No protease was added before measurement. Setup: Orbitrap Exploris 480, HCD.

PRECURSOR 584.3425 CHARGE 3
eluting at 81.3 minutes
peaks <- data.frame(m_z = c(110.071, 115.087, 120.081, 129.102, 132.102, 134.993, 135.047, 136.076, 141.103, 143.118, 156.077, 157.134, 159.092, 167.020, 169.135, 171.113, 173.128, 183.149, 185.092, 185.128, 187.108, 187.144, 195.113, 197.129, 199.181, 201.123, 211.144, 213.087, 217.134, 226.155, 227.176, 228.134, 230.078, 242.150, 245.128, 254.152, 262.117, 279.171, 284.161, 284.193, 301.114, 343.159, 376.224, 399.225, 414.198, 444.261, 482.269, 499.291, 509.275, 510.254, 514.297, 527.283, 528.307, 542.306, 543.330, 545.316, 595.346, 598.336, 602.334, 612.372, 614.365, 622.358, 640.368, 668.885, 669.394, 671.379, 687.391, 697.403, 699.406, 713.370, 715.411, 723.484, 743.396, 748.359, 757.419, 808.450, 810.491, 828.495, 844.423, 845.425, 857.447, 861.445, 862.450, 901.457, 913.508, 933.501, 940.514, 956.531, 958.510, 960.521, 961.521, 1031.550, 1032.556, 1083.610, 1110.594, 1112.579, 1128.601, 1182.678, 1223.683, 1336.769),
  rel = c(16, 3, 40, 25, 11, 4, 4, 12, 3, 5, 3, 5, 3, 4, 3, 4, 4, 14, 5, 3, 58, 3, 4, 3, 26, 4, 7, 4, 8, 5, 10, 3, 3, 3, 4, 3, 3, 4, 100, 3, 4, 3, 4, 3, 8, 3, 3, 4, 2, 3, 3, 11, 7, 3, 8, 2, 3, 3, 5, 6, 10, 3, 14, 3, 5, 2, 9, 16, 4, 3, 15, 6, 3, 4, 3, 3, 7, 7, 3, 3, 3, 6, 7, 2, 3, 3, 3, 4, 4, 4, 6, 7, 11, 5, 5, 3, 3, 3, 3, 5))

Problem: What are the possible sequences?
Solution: LLGDQIPKFAVATLPPA [very strong]

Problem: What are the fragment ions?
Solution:
120.08: immonium F
143.12: int LG-CO
171.11: int LG
183.15: int IP-CO
187.11: y2
195.11: int PP
199.18: a2
211.14: int IP
226.16: int PK
227.18: b2
242.15: int QI
284.16: y3
284.19: b3
301.11: int GDQ
399.23: b4
414.20: int LGDQ
444.26: int PKFA
499.29: y10-NH3 2+
509.28: b5-H2O
510.25: b5-NH3
527.28: b5
542.31: b10 2+
543.33: int PKFAV
612.37: a6
614.37: int PKFAVA
622.36: b6-H2O
640.37: b6
668.89: b13-H2O 2+
1083.61: b10
1182.68: b11
1336.77: b13-H2O

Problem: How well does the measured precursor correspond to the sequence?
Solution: With a calculated m/z of 584.3416, the error comes to +1.6 ppm.

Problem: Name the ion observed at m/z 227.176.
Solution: The peak at m/z 227.176 comes from b2, that is, the first 2 residues (LL), charge 1+.

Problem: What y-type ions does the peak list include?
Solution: y2 and y3.

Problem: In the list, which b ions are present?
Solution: b2, b3, b4, b5, b6, b10 and b11.